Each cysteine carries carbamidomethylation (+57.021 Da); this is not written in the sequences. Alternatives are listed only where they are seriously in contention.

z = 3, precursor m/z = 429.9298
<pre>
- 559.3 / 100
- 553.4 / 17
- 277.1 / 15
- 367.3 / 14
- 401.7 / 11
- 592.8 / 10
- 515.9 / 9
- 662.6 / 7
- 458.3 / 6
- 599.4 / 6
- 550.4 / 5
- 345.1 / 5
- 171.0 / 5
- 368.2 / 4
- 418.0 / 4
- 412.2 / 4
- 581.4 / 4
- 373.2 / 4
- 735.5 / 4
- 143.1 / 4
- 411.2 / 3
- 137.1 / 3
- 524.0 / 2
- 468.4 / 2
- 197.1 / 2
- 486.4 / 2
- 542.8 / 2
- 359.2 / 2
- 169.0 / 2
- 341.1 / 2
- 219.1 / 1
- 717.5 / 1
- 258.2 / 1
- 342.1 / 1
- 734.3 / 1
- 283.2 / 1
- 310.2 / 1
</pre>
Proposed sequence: GLSDILK(+8)PALSR(+10) (0.99)
Mods: a heavy SILAC label on K7 and a heavy SILAC label on R12; Chemical formula: C44[13C]12H100N10[15N]6O17; Theoretical neutral mass: 1286.7677 Da; Precursor error: -0.1 ppm; Matched intensity: 74%; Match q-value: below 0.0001; Organism: Staphylococcus aureus; Observed mass: 1286.768 Da; Order taken from the database: G1-L2, P8-R12
Peak labels: 143.1 -> a(2); 171.0 -> b(2); 277.1 -> y(5)++; 367.3 -> y(3)-H2O; 373.2 -> b(4); 401.7 -> y(7)++; 515.9 -> y(9)++; 550.4 -> y(10)-H2O++; 553.4 -> y(5); 559.3 -> y(10)++; 581.4 -> b(6)-H2O; 599.4 -> b(6); 735.5 -> b(7)

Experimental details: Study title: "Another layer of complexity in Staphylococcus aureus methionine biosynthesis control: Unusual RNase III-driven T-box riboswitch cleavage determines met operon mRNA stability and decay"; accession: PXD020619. The sample under study is from Staphylococcus aureus subsp. aureus str. Newman. Conditions of this sample: strain: Newman; material: cells; medium: chemically defined medium without methionine; treatment: methionine addition after methionine deprivation; dose: 10 mM methionine. Digested with trypsin. Low-resolution MS/MS; allow 0.5 m/z on fragment masses.